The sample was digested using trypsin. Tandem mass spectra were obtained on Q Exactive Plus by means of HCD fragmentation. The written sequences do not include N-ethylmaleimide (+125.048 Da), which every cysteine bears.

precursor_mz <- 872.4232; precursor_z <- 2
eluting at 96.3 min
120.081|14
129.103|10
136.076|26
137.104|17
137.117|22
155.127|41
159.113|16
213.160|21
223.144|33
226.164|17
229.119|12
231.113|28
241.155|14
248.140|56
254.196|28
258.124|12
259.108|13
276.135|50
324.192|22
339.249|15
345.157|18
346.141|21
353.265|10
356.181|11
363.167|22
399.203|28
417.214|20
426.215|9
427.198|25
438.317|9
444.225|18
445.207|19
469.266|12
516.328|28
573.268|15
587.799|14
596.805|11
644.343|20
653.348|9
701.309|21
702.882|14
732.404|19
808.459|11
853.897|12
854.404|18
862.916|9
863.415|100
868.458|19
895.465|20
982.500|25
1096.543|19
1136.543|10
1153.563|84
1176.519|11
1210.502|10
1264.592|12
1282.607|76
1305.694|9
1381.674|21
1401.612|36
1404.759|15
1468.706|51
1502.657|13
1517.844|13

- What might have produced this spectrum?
  QFSVEGNSYTDYVVK(+8.01), almost certain, 99%

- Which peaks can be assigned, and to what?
  155.127: y1, 254.196: y2, 353.265: y3, 516.328: y4, 732.404: y6, 895.465: y7, 982.500: y8, 1096.543: y9, 1153.563: y10, 1282.607: y11, 1381.674: y12, 1468.706: y13, 276.135: b2, 363.167: b3, 137.117: y1-H2O, 1136.543: y10-NH3, 1264.592: y11-H2O, 258.124: b2-H2O, 259.108: b2-NH3, 345.157: b3-H2O, 346.141: b3-NH3, 444.225: b4-H2O, 445.207: b4-NH3, 573.268: b5-H2O, 1210.502: b11-H2O, 248.140: a2, 863.415: p-H2O++, 229.119: int. VE, 120.081: Imm-F, 136.076: Imm-Y

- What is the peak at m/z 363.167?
  Ion b3 is the peak at m/z 363.167: the first 3 residues (QFS), charge 1+.

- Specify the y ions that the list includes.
  y1, y2, y3, y4, y6, y7, y8, y9, y10, y11, y12 and y13.

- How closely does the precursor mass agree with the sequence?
  That is an error of +4.3 ppm, since the calculated m/z is 872.4194.

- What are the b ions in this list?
  b2 and b3.